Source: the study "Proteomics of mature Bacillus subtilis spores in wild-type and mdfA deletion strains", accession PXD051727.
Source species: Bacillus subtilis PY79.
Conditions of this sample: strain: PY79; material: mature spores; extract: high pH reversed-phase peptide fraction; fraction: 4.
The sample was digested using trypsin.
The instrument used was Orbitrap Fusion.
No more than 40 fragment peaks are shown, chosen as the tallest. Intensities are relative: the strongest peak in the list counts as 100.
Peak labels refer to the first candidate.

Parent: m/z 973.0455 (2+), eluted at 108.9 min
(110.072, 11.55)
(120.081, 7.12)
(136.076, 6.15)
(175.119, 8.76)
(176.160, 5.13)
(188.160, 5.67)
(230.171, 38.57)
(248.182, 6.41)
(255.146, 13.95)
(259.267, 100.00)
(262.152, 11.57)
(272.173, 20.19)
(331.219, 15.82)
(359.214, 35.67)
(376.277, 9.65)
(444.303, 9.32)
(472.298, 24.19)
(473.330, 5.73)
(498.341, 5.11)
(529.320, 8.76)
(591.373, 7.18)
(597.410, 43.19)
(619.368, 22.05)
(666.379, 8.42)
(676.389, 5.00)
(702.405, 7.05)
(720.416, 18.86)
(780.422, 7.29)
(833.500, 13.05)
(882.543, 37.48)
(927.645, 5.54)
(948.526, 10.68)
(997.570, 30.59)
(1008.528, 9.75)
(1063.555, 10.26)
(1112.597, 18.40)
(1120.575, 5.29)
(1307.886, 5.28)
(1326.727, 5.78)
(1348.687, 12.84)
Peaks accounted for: 120.081 (imm. F), 175.119 (y1), 230.171 (whole tag), 255.146 (y2-NH3), 272.173 (y2), 331.219 (a1), 359.214 (b1), 444.303 (a2), 472.298 (b2), 498.341 (y4), 591.373 (a3), 597.410 (y5), 619.368 (b3), 702.405 (b4-H2O), 720.416 (b4), 833.500 (b5), 882.543 (y8), 948.526 (b6), 997.570 (y9), 1063.555 (b7), 1112.597 (y10), 1120.575 (b8), 1326.727 (y12), 1348.687 (b10)
ID: [TMT6plex]-Q[Deamidated]LFTLN[Deamidated]DGLDVLIPR
Confidence: near certain
Competing matches: none in contention
Molecular formula: C86[13C]4H146N19[15N]O27; Calculated monoisotopic mass: 1944.0771 Da; Precursor mass error: -0.3 ppm; Explained intensity: 67%; Bonds covered: 12 of 14; Source protein: Gamma-glutamyl phosphate reductase (proA, Q6E234); Protein positions: 188-202; Species: Bacillus subtilis; Order not fixed by the main ion series: L9-D10